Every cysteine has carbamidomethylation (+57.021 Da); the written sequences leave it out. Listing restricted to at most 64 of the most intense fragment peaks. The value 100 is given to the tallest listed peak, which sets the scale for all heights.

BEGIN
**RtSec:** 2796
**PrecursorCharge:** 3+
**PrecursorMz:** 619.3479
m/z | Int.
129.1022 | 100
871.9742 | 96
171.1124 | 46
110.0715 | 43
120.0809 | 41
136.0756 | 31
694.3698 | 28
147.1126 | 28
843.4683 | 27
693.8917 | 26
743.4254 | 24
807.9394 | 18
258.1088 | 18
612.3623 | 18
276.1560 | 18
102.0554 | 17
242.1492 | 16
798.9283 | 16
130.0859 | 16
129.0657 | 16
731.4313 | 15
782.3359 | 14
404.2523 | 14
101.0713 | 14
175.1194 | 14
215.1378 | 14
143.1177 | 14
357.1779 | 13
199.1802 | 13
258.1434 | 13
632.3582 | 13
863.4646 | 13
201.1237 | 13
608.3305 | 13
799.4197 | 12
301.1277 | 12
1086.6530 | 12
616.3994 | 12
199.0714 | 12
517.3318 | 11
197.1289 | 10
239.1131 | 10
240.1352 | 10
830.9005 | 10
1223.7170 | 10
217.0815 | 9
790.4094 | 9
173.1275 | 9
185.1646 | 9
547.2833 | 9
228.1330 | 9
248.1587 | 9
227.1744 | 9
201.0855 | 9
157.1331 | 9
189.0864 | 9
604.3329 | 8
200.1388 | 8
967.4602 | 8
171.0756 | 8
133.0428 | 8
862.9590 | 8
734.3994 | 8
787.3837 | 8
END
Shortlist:
1. IGAEVYHNLKN[Deamidated]VIKEK 0.98
Theoretical neutral mass: 1855.0203 Da
Matched intensity: 69%
Protein: Alpha-enolase (ENO1, P06733)
Position in protein: 184-199
Neutral mass: 1855.022 Da
Order not shown by the fragments: N8-K10
Peak labels:
ion	m/z
internal-GA-CO	101.0713
imm E	102.0554
imm H	110.0715
internal-GA	129.0657
y1-H2O	129.1022
y1-NH3	130.0859
imm Y	136.0756
a2	143.1177
y1	147.1126
b2	171.1124
internal-NL-CO	200.1388
internal-AE	201.0855
internal-NL	228.1330
b3	242.1492
internal-GAE	258.1088
y2-H2O	258.1434
y2	276.1560
internal-YH	301.1277
internal-GAEV	357.1779
y3	404.2523
y4	517.3318
y10^2+	612.3623
y5	616.3994
y11^2+	693.8917
y6	731.4313
y12^2+	743.4254
y13-H2O^2+	798.9283
y13-NH3^2+	799.4197
y13^2+	807.9394
y14^2+	843.4683
y15-H2O^2+	862.9590
y15-NH3^2+	863.4646
y15^2+	871.9742
y9	1086.6530
y10	1223.7170

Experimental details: The material is from Homo sapiens. The sample: material: ejaculated spermatozoa. Proteins were cut into peptides with trypsin. Fragmentation was done with HCD.